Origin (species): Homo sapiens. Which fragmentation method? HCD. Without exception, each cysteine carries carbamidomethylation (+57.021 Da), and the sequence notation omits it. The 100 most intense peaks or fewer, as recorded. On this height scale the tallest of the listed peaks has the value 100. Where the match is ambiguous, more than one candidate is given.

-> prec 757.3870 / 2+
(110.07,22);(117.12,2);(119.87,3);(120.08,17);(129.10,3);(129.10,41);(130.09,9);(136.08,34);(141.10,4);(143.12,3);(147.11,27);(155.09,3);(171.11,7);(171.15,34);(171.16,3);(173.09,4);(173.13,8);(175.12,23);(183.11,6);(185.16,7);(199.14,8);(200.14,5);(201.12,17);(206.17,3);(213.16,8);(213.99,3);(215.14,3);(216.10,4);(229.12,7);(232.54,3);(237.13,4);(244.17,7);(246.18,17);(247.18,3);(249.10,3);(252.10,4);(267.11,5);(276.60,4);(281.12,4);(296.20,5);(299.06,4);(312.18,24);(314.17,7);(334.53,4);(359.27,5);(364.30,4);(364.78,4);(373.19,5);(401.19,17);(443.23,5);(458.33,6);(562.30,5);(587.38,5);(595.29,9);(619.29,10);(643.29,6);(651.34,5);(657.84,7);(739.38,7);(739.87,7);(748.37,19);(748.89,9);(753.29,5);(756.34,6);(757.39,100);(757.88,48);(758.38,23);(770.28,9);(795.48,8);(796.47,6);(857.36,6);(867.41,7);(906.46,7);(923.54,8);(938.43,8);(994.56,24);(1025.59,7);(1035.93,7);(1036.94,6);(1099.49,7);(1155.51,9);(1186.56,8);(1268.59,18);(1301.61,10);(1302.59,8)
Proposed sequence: EASTMAQHAEVLVK
Estimated probability: 99%
Mods: none
Formula: C64H108N18O22S
Monoisotopic mass: 1512.7606 Da
Share of listed intensity explained: 37%
Bond coverage: 8 of 13
Species: Homo sapiens
Assignments:
- 757.39: p^2
- 129.10: y1-H2O
- 147.11: y1
- 994.56: y9
- 110.07: imm. H
- 748.37: p-H2O^2
- 1268.59: b12
- 246.18: y2
- 130.09: y1-NH3
- 748.89: p-NH3^2
- 1155.51: b11
- 795.48: y7
- 923.54: y8
- 458.33: y4
- 587.38: y5
- 359.27: y3
- 173.09: a2
- 247.18: y2 iso1